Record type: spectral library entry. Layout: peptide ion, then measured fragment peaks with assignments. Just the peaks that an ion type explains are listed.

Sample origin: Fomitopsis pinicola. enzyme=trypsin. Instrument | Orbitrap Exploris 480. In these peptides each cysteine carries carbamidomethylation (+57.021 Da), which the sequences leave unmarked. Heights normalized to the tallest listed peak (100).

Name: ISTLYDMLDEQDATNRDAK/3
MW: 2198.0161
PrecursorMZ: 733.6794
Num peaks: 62
129.10 20 y1-18
130.09 9 y1-17
136.08 39 immonium Y
147.11 20 y1
161.09 4 int ST-28
171.08 10 int ST-18
173.13 37 a2
183.11 20 b2-18
187.14 60 int TL-28
189.09 6 int ST
197.13 13 int TL-18
200.14 6 y2-18
201.12 41 b2
215.14 23 int TL
218.15 54 y2
219.08 8 int DM-28
247.07 15 int DM
249.16 13 int LY-28
251.10 6 int YD-28
277.16 6 int LY
279.10 22 int YD
284.16 100 b3-18
302.17 18 b3
333.18 6 y3
392.18 23 int LYD
397.25 10 b4-18
410.14 16 int YDM
489.28 7 y4
493.23 7 int TLYD
509.75 4 y9(2+)
574.27 11 y10(2+)
603.33 9 y5
623.28 4 y11-17(2+)
631.78 14 y11(2+)
688.33 20 y12(2+)
704.37 15 y6
753.85 39 y13(2+)
775.41 47 y7
802.36 4 y14-18(2+)
802.85 4 y14-17(2+)
811.36 49 y14(2+)
873.42 6 y8-17
883.89 4 y15-18(2+)
884.39 13 y15-17(2+)
890.43 35 y8
892.89 85 y15(2+)
949.43 24 y16(2+)
999.96 16 y17(2+)
1018.49 29 y9
1034.95 5 y18-17(2+)
1043.48 28 y18(2+)
1129.52 10 y10-18
1130.52 11 y10-17
1147.54 37 y10
1244.55 6 y11-18
1245.54 12 y11-17
1262.56 63 y11
1358.62 4 y12-17
1375.65 25 y12
1604.68 5 y14-17
1621.71 14 y14
1784.79 4 y15
Estimated probability: 99%

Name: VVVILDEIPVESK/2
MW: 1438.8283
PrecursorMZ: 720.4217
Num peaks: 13
129.10 21 y1-18
147.11 10 y1
171.15 47 a2
199.14 80 b2
217.08 24 int ES
298.21 36 b3
326.17 12 int PVE
363.19 12 y3
411.30 11 b4
559.31 100 y5
916.46 34 y8
1029.55 41 y9
1142.64 20 y10
Estimated probability: 99%